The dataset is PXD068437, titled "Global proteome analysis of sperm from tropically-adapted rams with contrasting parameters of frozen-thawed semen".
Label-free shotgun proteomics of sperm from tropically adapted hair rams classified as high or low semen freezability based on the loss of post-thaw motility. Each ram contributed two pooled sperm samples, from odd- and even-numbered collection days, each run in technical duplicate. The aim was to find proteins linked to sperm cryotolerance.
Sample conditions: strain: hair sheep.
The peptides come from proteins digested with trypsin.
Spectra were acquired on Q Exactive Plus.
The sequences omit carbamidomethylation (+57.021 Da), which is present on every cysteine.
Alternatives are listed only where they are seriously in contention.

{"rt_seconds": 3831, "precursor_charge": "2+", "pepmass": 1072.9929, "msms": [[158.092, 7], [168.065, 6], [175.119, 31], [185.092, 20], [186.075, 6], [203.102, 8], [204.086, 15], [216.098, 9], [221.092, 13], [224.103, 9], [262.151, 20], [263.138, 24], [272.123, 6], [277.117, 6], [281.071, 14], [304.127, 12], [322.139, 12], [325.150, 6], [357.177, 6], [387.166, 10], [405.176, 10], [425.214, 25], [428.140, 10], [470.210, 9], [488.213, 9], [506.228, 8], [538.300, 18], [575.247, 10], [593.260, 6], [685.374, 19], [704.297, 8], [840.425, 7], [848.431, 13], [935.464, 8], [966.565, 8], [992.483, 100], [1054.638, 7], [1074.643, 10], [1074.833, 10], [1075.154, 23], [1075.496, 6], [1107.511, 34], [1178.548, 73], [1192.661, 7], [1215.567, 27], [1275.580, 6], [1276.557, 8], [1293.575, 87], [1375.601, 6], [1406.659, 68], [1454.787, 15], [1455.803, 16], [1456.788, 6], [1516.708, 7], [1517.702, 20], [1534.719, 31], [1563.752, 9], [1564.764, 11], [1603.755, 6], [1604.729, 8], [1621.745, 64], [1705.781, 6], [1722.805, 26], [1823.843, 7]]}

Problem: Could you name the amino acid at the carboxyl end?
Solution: R, arginine.

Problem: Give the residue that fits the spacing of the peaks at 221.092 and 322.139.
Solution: The residue mass of threonine (T) is 101.048, which matches the gap of 101.047.

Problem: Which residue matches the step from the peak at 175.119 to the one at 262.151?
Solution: They sit 87.032 apart, and that matches serine (S) (residue mass 87.032).

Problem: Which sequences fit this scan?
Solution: YGTTTSQLDADGSYFLYSR
Confidence: 0.99
Alternative assignments: none

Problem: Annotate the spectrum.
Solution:
* 158.092 = y1-NH3
* 175.119 = y1
* 185.092 = internal-TT-H2O
* 203.102 = internal-TT
* 216.098 = internal-SQ
* 221.092 = b2
* 262.151 = y2
* 304.127 = b3-H2O
* 322.139 = b3
* 357.177 = internal-QLD
* 405.176 = b4-H2O
* 425.214 = y3
* 506.228 = b5-H2O
* 538.300 = y4
* 593.260 = b6-H2O
* 685.374 = y5
* 848.431 = y6
* 935.464 = y7
* 992.483 = y8
* 1107.511 = y9
* 1178.548 = y10
* 1276.557 = y11-NH3
* 1293.575 = y11
* 1406.659 = y12
* 1516.708 = y13-H2O
* 1517.702 = y13-NH3
* 1534.719 = y13
* 1604.729 = y14-NH3
* 1621.745 = y14
* 1705.781 = y15-NH3
* 1722.805 = y15
* 1823.843 = y16

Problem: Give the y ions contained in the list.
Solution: y1, y2, y3, y4, y5, y6, y7, y8, y9, y10, y11, y12, y13, y14, y15 and y16.